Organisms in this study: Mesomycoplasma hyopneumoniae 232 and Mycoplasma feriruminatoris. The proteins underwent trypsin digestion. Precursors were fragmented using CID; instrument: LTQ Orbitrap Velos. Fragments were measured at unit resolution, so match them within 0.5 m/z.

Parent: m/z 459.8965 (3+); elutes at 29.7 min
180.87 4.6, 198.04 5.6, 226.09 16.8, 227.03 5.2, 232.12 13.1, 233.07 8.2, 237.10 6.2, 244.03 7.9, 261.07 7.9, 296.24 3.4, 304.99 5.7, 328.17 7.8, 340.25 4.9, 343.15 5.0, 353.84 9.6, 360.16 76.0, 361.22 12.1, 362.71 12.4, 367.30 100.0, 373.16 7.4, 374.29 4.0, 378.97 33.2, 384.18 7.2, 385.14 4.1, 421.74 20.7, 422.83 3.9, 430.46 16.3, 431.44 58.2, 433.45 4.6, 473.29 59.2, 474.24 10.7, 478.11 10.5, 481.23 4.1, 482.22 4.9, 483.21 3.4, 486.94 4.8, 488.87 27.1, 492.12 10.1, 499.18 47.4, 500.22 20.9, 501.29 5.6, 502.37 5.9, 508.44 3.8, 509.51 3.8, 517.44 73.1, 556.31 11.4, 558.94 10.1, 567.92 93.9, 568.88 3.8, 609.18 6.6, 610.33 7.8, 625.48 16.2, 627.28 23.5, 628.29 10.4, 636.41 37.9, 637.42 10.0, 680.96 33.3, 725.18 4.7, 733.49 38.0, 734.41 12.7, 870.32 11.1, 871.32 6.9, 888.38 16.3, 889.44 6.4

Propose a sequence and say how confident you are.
{"QDTGDKPYLQGR": "confident, 99%"}

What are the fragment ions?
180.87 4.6 [none], 198.04 5.6 [none], 226.09 16.8 [b2-H2O], 227.03 5.2 [none], 232.12 13.1 [y2], 233.07 8.2 [none], 237.10 6.2 [none], 244.03 7.9 [b2], 261.07 7.9 [none], 296.24 3.4 [none], 304.99 5.7 [none], 328.17 7.8 [b3-NH3], 340.25 4.9 [none], 343.15 5.0 [y3-NH3], 353.84 9.6 [none], 360.16 76.0 [y3], 361.22 12.1 [y3 isotope], 362.71 12.4 [b7-H2O++], 367.30 100.0 [y6++], 373.16 7.4 [none], 374.29 4.0 [none], 378.97 33.2 [y10+++], 384.18 7.2 [b4-H2O], 385.14 4.1 [none], 421.74 20.7 [none], 422.83 3.9 [none], 430.46 16.3 [none], 431.44 58.2 [y7++], 433.45 4.6 [none], 473.29 59.2 [y4], 474.24 10.7 [y4 isotope], 478.11 10.5 [none], 481.23 4.1 [none], 482.22 4.9 [none], 483.21 3.4 [none], 486.94 4.8 [none], 488.87 27.1 [y8++], 492.12 10.1 [none], 499.18 47.4 [b5-H2O], 500.22 20.9 [none], 501.29 5.6 [none], 502.37 5.9 [none], 508.44 3.8 [none], 509.51 3.8 [none], 517.44 73.1 [y9++], 556.31 11.4 [none], 558.94 10.1 [y10-H2O++], 567.92 93.9 [y10++], 568.88 3.8 [none], 609.18 6.6 [none], 610.33 7.8 [none], 625.48 16.2 [y11++], 627.28 23.5 [b6-H2O], 628.29 10.4 [b6-H2O isotope], 636.41 37.9 [y5], 637.42 10.0 [y5 isotope], 680.96 33.3 [none], 725.18 4.7 [none], 733.49 38.0 [y6], 734.41 12.7 [y6 isotope], 870.32 11.1 [none], 871.32 6.9 [none], 888.38 16.3 [none], 889.44 6.4 [none]

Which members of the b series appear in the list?
b2.

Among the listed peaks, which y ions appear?
y2, y3, y4, y5, y6, y7, y8, y9, y10 and y11.

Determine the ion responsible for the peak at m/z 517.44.
At m/z 517.44: y9++, corresponding to the last 9 residues (GDKPYLQGR), charge 2+.

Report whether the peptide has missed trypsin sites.
Zero missed sites.